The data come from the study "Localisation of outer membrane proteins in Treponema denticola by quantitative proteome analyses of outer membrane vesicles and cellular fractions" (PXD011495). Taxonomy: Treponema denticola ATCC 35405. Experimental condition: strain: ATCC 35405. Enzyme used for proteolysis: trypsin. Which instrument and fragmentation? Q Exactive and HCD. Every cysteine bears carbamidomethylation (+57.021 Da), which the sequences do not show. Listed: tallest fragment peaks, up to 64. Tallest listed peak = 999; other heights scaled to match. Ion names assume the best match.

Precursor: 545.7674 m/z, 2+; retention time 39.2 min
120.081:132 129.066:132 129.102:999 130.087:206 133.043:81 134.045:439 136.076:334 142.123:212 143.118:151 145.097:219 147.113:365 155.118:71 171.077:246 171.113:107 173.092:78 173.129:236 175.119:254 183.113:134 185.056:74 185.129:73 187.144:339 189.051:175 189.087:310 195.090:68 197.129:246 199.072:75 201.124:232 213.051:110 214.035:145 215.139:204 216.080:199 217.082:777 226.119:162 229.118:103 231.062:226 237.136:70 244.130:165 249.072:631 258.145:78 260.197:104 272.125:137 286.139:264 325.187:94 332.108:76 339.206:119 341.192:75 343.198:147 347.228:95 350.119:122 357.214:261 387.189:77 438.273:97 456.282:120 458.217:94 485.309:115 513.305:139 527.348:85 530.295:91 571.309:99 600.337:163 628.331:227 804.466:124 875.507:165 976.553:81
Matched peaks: y1 134.045 | a2 201.124 | b2 229.118 | y2-H2O 231.062 | y2 249.072 | int VDG 272.125 | int DGI 286.139 | y3-H2O 332.108 | b3-H2O 339.206 | int DKV 343.198 | y3 350.119 | b3 357.214 | int DGIT 387.189 | b4-H2O 438.273 | b4 456.282 | b5 571.309 | a6 600.337 | b6 628.331
Rank 1: IDKVDGITDD
ID confidence: 99%
Competing matches: none in contention
Modifications: none
Molecular formula: C45H75N11O20
Theoretical neutral mass: 1089.5190 Da
Mass error: +1.2 ppm
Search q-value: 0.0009
Protein: Cytoplasmic filament protein A (cfpA, Q73PF7)
Position in protein: 273-282
Taxon: Treponema denticola
Neutral mass: 1089.520 Da
Order not fixed by the main ion series: I1-D2